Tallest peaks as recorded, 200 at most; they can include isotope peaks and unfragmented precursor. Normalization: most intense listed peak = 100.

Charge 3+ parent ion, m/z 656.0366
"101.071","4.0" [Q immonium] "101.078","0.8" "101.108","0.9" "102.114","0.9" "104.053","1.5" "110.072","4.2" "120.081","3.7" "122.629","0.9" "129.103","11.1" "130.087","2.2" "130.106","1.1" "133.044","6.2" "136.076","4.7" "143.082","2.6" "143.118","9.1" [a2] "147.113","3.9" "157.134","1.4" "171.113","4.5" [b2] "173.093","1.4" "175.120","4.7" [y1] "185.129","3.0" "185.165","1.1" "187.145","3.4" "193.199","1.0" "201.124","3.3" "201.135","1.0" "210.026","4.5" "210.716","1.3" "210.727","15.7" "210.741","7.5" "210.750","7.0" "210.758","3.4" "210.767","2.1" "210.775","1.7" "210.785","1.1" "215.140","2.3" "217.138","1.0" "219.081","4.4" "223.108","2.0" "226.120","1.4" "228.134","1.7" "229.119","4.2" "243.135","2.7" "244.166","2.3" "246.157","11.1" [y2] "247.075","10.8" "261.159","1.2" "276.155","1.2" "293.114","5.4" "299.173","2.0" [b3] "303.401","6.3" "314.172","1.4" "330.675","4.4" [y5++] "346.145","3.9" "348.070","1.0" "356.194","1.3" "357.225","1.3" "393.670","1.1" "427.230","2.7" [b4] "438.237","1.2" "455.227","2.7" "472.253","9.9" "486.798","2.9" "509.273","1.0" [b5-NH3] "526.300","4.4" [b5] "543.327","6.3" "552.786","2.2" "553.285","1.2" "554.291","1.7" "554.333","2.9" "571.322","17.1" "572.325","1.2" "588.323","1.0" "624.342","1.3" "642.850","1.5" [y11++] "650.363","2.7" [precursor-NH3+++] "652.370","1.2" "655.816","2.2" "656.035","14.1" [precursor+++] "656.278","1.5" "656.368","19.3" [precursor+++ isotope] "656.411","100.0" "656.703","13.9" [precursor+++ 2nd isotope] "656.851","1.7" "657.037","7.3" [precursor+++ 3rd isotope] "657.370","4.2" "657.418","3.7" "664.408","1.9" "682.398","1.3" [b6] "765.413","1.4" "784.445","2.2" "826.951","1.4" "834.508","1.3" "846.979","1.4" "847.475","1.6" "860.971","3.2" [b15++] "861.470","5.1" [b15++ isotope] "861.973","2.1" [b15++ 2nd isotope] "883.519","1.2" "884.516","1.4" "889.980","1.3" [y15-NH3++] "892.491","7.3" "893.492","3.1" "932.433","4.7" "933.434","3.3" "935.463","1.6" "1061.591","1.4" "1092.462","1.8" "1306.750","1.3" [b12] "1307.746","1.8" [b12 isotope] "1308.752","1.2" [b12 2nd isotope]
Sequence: AVQQVRPILSVDREEAR (prob. 0.99)
Mods: none; Theoretical neutral mass: 1965.0756 Da; Precursor error: +6.3 ppm; Backbone bonds with an ion: 8 of 16; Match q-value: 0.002; Source protein: NADH dehydrogenase [ubiquinone] 1 alpha subcomplex subunit 6 (ND-B14, Q7JZK1); Protein positions: 10-26

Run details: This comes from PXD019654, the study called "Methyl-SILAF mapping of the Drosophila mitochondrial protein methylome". This sample is of Drosophila melanogaster origin. Proteins were subjected to digestion with trypsin. Fragmentation was done with HCD.